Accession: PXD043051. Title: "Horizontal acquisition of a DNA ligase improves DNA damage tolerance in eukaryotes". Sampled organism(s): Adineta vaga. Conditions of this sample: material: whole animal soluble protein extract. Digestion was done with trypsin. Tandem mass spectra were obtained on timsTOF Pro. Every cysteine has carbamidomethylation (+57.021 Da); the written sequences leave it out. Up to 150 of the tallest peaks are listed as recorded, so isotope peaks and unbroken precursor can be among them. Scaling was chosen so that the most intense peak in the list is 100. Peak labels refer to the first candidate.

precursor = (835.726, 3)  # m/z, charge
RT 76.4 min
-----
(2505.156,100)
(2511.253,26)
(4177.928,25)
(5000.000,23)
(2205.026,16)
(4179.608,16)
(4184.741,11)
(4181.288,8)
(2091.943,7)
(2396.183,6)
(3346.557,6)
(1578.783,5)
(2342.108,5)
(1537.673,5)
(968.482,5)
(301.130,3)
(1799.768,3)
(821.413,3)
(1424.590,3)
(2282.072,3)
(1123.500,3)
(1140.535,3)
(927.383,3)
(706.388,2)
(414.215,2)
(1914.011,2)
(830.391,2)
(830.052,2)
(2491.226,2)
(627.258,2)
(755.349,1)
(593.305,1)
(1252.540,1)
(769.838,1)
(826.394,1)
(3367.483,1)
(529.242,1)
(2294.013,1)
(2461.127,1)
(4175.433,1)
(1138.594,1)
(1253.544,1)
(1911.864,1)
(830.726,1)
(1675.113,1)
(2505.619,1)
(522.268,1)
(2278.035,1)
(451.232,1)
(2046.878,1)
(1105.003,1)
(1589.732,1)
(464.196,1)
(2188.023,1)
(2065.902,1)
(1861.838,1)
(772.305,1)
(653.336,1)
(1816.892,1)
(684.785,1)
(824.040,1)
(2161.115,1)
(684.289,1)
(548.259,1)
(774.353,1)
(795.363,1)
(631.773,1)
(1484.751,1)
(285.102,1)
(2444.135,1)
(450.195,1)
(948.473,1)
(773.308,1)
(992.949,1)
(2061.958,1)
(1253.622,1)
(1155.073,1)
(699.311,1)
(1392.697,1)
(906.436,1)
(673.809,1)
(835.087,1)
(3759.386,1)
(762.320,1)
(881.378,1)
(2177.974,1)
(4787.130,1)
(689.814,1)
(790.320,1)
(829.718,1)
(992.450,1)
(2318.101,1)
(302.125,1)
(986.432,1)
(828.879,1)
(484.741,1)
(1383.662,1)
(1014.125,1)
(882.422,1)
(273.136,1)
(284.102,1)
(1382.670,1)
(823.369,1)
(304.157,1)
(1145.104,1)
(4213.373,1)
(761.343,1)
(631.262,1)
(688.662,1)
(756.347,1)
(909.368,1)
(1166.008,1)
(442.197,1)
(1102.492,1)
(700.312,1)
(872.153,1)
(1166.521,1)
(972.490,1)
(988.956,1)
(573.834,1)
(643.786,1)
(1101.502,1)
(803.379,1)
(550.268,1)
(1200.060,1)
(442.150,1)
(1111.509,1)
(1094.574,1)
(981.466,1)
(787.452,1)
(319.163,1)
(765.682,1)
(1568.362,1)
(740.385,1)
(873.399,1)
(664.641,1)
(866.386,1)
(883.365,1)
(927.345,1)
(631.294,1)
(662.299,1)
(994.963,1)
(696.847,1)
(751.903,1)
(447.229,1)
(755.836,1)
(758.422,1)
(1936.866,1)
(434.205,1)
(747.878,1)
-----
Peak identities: [(451.232, "y3+"), (522.268, "y4+"), (593.305, "y5+"), (706.388, "y6+"), (821.413, "y7+"), (968.482, "y8+"), (484.741, "y8++"), (1138.594, "y10+"), (1253.622, "y11+"), (1382.670, "y12+"), (1578.783, "y14+"), (1816.892, "y16+"), (988.956, "y17++"), (2091.943, "y18+"), (2205.026, "y19+"), (2342.108, "y20+"), (301.130, "b2+"), (414.215, "b3+"), (529.242, "b4+"), (790.320, "b6+"), (927.383, "b7+"), (464.196, "b7++"), (1123.500, "b9+"), (1252.540, "b10+"), (684.289, "b11++"), (1424.590, "b12+"), (1537.673, "b13+"), (1799.768, "b15+"), (992.450, "b17++"), (1101.502, "b19++"), (434.205, "y3-NH3+"), (2188.023, "y19-NH3+"), (772.305, "b6-H2O+"), (909.368, "b7-H2O+"), (273.136, "a2+"), (762.320, "a6+"), (829.718, "parent-H2O+++"), (830.052, "parent-NH3+++"), (2505.156, "parent+"), (684.785, "b11++ M+1"), (773.308, "b6-H2O+ M+1"), (830.391, "parent-NH3+++ M+1"), (830.726, "parent-NH3+++ M+2"), (992.949, "b17++ M+1"), (1253.544, "b10+ M+1"), (1383.662, "y12+ M+1")]
Peptide matches:
  YHIDCTHPVEDGIFDLAAFER (prob. 99%)
Modifications: only the fixed ones; Explained intensity: 51%; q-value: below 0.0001; Protein: Large ribosomal subunit protein eL22 (XAT740_LOCUS39844, A0A815TR77); Residues: 109-129; Order taken from the database: P8-V9, E20-R21